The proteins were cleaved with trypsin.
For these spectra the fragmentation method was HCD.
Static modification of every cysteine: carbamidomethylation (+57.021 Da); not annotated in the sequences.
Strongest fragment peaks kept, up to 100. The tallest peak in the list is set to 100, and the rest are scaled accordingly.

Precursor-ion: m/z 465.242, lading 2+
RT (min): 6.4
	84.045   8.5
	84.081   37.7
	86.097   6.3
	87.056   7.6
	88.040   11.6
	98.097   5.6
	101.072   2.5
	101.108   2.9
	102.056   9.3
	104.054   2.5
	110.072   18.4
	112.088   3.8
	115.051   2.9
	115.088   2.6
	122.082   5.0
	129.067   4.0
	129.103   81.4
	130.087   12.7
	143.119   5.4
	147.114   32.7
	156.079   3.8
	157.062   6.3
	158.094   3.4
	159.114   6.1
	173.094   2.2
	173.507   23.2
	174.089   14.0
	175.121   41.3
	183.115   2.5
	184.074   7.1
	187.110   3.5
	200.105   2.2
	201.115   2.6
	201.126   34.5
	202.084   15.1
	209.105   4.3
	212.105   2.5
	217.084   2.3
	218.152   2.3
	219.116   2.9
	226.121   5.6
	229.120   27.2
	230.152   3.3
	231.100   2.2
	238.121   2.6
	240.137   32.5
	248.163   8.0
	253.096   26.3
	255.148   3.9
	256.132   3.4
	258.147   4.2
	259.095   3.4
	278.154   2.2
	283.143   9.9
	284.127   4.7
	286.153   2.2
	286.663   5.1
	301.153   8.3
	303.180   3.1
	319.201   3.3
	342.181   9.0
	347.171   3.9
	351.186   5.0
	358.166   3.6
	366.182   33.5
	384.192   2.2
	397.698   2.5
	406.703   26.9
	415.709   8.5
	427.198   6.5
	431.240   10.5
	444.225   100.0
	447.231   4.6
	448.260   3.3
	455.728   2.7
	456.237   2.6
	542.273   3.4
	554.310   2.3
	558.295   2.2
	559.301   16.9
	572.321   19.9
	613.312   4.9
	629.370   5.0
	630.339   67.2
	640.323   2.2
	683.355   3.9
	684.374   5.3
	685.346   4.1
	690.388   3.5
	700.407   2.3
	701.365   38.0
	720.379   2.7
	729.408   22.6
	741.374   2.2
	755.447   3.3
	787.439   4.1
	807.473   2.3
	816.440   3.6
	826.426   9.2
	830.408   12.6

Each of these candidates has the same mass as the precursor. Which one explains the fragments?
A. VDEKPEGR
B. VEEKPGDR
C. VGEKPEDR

The answer is B, VEEKPGDR. Matches (b and y ions) = 3 for A, 11 for B and 4 for C.

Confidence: 99%
Labelled peaks: y1 175.121, y3 347.171, y4 444.225, y5 572.321, y5^2 286.663, y6 701.365, y6^2 351.186, y7 830.408, y7^2 415.709, b2 229.120, b3 358.166, y1-NH3 158.094, y4-NH3 427.198, y5-H2O 554.310, y5-NH3^2 278.154, y6-H2O 683.355, y6-H2O^2 342.181, y7-H2O^2 406.703, a2 201.126, parent-H2O^2 456.237, immonium E-H2O 84.045, immonium K-NH3 84.081, immonium D 88.040, immonium K 101.108, immonium E 102.056, immonium R-NH3 112.088